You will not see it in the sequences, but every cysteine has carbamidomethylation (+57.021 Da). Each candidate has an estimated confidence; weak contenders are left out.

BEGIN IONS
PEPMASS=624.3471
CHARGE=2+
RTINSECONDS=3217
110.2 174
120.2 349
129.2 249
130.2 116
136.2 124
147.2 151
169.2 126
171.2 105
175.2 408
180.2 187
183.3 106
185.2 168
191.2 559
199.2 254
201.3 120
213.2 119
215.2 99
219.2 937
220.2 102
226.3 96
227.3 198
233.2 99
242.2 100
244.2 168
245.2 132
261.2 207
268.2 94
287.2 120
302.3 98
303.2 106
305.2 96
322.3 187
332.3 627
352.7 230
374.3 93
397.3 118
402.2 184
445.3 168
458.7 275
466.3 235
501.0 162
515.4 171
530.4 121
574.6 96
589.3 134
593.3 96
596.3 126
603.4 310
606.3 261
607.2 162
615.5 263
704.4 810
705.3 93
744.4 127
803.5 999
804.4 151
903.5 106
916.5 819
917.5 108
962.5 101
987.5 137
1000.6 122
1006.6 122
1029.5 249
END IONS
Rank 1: AFIIVTHYQR
Confidence: 99%
Modifications: none | Formula: C59H90N16O14 | Theoretical neutral mass: 1246.6822 Da | Error: -2.1 ppm | Share of listed intensity explained: 58% | Order not fixed by the main ion series: A1-F2
Interpreted peaks:
110.2: imm. H
120.2: imm. F
136.2: imm. Y
175.2: y1
191.2: a2
219.2: b2
303.2: y2
332.3: b3
352.7: y5(2+)
402.2: y6(2+)
445.3: b4
466.3: y3
515.4: y8(2+)
603.4: y4
615.5: precursor-H2O(2+)
704.4: y5
705.3: y5 iso1
803.5: y6
804.4: y6 iso1
916.5: y7
917.5: y7 iso1
1029.5: y8

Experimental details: Sample conditions: organism: Salmonella enterica serovar Typhimurium; material: cells; medium: M9CA medium with glucose. Proteins were digested with trypsin. Spectra from Orbitrap Fusion Lumos. Fragment masses are of low resolution, good to about 0.5 m/z.